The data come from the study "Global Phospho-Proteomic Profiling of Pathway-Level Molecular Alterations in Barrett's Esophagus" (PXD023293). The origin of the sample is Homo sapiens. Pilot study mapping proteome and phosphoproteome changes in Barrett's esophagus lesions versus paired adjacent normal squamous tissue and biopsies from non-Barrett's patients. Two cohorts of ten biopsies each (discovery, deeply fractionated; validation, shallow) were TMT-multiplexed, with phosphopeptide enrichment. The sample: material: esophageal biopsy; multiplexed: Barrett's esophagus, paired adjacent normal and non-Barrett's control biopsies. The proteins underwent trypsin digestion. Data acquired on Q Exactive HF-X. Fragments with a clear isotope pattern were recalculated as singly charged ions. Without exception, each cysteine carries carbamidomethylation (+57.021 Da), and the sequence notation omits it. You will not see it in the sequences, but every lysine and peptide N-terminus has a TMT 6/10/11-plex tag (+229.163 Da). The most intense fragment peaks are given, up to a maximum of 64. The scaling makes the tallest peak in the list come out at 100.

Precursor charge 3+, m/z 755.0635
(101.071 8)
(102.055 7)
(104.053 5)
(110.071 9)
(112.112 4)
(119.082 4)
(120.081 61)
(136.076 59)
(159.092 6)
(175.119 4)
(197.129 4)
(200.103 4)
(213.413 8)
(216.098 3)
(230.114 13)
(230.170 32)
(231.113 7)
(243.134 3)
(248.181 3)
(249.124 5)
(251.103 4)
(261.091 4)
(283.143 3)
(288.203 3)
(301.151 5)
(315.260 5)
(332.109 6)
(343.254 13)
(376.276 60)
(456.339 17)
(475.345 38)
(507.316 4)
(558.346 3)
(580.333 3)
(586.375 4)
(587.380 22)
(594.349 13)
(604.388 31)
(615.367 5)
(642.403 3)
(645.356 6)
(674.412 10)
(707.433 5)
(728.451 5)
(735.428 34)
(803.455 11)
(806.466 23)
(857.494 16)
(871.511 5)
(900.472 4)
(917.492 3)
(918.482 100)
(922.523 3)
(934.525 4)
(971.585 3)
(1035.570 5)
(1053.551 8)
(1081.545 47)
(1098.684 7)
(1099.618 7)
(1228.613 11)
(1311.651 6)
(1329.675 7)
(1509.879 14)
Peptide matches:
* LLMSEDYFTQAMEVK | secure
Precursor error: +0.2 ppm
Share of listed intensity explained: 80%
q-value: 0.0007
Protein: Leucine-rich PPR motif-containing protein, mitochondrial (LRPPRC, P42704)
Organism: Homo sapiens
Residues the ladder does not order: none
Explained peaks: b6 = 918.482 | immonium F = 120.081 | y1 = 376.276 | immonium Y = 136.076 | b7 = 1081.545 | y2 = 475.345 | y4 = 735.428 | whole tag = 230.170 | y3 = 604.388 | y5 = 806.466 | b3 = 587.380 | b2 = 456.339 | int. TQ = 230.114 | b1 = 343.254 | b8 = 1228.613 | b5 = 803.455 | b4 = 674.412 | immonium Q = 101.071 | a7 = 1053.551 | immonium E = 102.055 | int. FT-H2O = 231.113 | int. SED = 332.109 | b9-H2O = 1311.651 | int. FT = 249.124 | y7 = 1035.570 | immonium M = 104.053 | int. TQA = 301.151 | a1 = 315.260 | y6 = 934.525 | int. ME = 261.091 | b6-H2O = 900.472 | int. QA = 200.103 | y3-H2O = 586.375 | int. TQA-H2O = 283.143 | y6-NH3 = 917.492